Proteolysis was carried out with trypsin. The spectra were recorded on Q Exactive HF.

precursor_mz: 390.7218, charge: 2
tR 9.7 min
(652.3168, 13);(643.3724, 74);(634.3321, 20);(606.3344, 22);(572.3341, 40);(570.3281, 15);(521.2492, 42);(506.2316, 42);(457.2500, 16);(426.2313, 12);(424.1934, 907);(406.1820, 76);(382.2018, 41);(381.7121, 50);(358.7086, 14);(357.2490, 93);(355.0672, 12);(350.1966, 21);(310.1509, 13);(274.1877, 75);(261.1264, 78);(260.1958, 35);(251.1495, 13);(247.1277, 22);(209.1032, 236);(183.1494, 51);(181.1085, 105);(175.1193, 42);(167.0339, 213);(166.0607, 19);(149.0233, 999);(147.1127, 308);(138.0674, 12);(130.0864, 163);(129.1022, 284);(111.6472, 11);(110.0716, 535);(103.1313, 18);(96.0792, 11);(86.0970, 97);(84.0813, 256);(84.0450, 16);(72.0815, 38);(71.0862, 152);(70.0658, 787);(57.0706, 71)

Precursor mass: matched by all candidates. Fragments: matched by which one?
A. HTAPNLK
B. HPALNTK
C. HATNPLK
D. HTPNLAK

Best fit: C
Series b and y, matched ions: 7 for A, 3 for B, 11 for C and 3 for D.

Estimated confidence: confident
Fragment matches:
* 147.1127 = y1
* 260.1958 = y2
* 357.2490 = y3
* 572.3341 = y5
* 643.3724 = y6
* 209.1032 = b2
* 310.1509 = b3
* 424.1934 = b4
* 521.2492 = b5
* 261.1264 = b5(2+)
* 634.3321 = b6
* 129.1022 = y1-H2O
* 130.0864 = y1-NH3
* 406.1820 = b4-H2O
* 181.1085 = a2
* 606.3344 = a6
* 381.7121 = prec-H2O(2+)
* 426.2313 = internal TNPL
* 70.0658 = P immonium
* 84.0813 = K-NH3 immonium
* 86.0970 = L/I immonium
* 110.0716 = H immonium